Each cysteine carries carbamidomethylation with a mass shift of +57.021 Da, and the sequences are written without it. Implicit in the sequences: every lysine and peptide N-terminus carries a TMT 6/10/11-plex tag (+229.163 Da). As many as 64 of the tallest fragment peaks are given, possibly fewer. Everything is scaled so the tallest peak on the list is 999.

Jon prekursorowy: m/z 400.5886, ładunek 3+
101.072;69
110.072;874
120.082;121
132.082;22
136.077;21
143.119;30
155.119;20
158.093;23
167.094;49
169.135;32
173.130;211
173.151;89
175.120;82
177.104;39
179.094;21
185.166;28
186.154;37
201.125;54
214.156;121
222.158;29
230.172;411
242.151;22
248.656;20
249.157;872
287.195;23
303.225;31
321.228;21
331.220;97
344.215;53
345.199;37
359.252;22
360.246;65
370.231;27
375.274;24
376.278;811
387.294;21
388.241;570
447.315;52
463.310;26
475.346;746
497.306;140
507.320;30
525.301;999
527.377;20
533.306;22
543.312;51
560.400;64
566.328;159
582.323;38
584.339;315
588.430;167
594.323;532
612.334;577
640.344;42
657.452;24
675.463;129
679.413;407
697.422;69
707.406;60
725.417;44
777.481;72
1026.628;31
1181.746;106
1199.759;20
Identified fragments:
* 376.278 = y1 +K
* 475.346 = y2 +V
* 588.430 = y3 +L
* 675.463 = y4 +S
* 331.220 = b1 +T
* 388.241 = b2 +G
* 525.301 = b3 +H
* 612.334 = b4 +S
* 725.417 = b5 +L
* 359.252 = y1-NH3
* 657.452 = y4-H2O
* 370.231 = b2-H2O
* 594.323 = b4-H2O
* 707.406 = b5-H2O
* 303.225 = a1
* 360.246 = a2
* 497.306 = a3
* 584.339 = a4
* 697.422 = a5
* 1199.759 = p
* 173.130 = internal SL-CO
* 201.125 = internal SL
* 110.072 = imm H
* 230.172 = tag ion
Assignment: TGHSLVK [99%]
Matched intensity: 70% | Observed mass: 1198.744 Da

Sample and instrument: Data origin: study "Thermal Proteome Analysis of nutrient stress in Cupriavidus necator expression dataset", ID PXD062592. Species sampled: Cupriavidus necator H16. Recorded for this sample: strain: H16; material: cells. The protease here was trypsin. The data come from Q Exactive. These are deconvoluted peaks, so an ion of higher charge, the precursor included, can appear at its 1+ m/z.